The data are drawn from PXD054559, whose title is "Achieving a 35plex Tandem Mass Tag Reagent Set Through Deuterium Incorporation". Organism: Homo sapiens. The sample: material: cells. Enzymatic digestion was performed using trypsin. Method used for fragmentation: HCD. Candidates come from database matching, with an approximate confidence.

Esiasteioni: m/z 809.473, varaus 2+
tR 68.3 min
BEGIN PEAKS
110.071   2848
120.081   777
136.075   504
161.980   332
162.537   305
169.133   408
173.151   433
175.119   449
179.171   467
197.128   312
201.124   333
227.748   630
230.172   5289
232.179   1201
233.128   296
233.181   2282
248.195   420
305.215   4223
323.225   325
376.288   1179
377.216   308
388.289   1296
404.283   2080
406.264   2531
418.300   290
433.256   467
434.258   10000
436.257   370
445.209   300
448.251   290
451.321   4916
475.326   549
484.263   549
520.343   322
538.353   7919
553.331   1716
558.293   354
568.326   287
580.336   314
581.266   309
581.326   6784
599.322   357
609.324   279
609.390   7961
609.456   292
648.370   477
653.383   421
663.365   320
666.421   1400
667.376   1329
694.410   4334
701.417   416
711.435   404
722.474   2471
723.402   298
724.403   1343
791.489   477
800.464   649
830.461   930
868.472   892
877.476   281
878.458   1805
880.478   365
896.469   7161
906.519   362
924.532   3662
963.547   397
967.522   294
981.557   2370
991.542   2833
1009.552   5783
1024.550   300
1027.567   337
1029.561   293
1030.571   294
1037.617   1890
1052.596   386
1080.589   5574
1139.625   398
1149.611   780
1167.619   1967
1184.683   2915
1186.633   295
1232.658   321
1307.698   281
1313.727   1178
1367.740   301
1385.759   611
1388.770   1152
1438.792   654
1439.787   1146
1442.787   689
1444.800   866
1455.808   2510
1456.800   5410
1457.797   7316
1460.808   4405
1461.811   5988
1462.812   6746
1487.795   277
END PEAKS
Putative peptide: (+304.21)-EFLDSLASK(+304.21)
Match confidence: 0.99
Mods: a TMTpro tag on the N-terminus and a TMTpro tag on K9; Calculated mass: 1616.9271 Da; Bond coverage: 7 of 8; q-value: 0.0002; Source protein: Transcriptional regulator QRICH1 (QRICH1, Q2TAL8); Protein's organism: Homo sapiens; Measured neutral mass: 1616.931 Da; Stretches of unproven order: D4-S5
Peaks accounted for: immonium F 120.081, int. SL 201.124, cleaved tag 305.215, a1 406.264, b1 434.258, y1 451.321, y2-H2O 520.343, y2 538.353, a2 553.331, b2 581.326, y3 609.390, a3 666.421, b3 694.410, y4 722.474, y5-H2O 791.489, parent-H2O(2+) 800.464, a5 868.472, b5-H2O 878.458, b5 896.469, y6-H2O 906.519, y6 924.532, a6 981.557, b6-H2O 991.542, b6 1009.552, y7 1037.617, a7 1052.596, b7 1080.589, a8 1139.625, b8-H2O 1149.611, b8 1167.619, y8 1184.683